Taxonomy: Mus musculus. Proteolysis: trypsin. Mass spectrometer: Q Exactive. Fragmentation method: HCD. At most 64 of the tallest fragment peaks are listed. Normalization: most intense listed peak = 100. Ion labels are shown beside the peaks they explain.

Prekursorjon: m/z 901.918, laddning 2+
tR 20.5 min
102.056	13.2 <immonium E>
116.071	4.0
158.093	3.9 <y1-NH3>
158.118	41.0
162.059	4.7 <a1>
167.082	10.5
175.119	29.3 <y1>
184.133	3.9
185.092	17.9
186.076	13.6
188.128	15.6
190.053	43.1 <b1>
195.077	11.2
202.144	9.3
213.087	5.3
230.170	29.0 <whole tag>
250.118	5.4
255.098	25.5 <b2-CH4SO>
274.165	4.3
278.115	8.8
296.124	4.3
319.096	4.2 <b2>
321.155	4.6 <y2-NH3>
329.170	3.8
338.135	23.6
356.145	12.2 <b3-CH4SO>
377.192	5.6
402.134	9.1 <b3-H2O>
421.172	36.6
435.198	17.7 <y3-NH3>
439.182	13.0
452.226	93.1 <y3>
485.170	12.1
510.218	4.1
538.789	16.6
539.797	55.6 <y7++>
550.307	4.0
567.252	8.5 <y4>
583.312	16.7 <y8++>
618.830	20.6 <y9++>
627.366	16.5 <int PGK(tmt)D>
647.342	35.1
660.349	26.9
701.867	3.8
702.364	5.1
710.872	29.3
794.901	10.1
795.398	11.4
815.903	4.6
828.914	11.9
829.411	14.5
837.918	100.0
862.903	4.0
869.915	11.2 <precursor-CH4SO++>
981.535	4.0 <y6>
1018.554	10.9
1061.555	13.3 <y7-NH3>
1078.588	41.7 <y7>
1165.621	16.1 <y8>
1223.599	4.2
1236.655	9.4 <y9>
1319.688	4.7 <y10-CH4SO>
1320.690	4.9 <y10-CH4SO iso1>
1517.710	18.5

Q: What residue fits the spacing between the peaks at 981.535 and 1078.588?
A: Difference 97.053, in line with proline (P) (residue mass 97.053).

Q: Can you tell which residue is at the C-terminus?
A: R, that is, arginine.

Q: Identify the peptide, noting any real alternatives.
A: (ac)-M(ox)ETM(ox)ASPGK(tmt)DNYR [0.99]

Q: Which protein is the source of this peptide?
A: Importin subunit alpha-7 (Kpna6, O35345), residues 1 to 13.